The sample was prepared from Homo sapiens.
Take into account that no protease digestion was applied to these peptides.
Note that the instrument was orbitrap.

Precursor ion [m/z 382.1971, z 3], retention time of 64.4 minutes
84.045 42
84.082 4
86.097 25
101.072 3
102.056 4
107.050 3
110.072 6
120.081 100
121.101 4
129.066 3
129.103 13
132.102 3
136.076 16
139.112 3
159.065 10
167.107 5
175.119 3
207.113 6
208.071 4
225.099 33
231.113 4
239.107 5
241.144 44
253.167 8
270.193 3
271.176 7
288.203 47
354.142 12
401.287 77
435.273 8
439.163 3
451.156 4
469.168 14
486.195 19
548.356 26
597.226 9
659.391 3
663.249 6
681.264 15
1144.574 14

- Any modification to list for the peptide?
  No, none.

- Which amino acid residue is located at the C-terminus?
  L/I, that is, leucine or isoleucine.

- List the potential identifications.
  SHEDQFLRL
Probability correct: 0.99

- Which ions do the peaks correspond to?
  immonium F at 120.081, y3 at 401.287, y2 at 288.203, immonium E-H2O at 84.045, b2 at 225.099, y4 at 548.356, immonium L/I at 86.097, b4 at 469.168, precursor at 1144.574, b3 at 354.142, b5 at 597.226, y2-NH3 at 271.176, immonium H at 110.072, immonium E at 102.056, b4-H2O at 451.156, y2-H2O at 270.193, y5-NH3 at 659.391, immonium Q at 101.072, y1 at 132.102

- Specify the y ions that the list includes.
  y1, y2, y3 and y4.